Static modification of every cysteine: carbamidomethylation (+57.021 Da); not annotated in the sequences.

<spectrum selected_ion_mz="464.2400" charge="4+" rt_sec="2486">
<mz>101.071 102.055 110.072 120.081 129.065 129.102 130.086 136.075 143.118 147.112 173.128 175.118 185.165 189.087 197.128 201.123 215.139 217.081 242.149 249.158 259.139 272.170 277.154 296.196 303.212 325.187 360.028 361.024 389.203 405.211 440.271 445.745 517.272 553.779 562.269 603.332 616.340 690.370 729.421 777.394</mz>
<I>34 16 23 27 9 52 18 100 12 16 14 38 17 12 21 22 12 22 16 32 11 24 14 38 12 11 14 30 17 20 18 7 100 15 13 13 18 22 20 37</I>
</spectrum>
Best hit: YLQLTQ[Deamidated]SELSSYHRK
Chance of being right: 0.80
Could also be: YLQ[Deamidated]LTQSELSSYHRK, probability 0.10; YLQLTQSELSSYHRK as its M+1 isotope, probability 0.05
From protein: Tetratricopeptide repeat protein 9C (TTC9C, Q8N5M4); Species: Homo sapiens; Measured neutral mass: 1852.931 Da
Explained peaks (first sequence): [(147.11, "y1"), (303.21, "y2"), (440.27, "y3"), (603.33, "y4"), (690.37, "y5"), (777.39, "y6"), (389.20, "y6^2"), (445.75, "y7^2"), (553.78, "y9^2"), (277.15, "b2"), (405.21, "b3"), (129.10, "y1-H2O"), (130.09, "y1-NH3"), (249.16, "a2"), (101.07, "imm. Q"), (102.06, "imm. E"), (110.07, "imm. H"), (136.08, "imm. Y")]

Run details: Sample organism: Homo sapiens. Protease used: trypsin. Note that fragmentation was by HCD.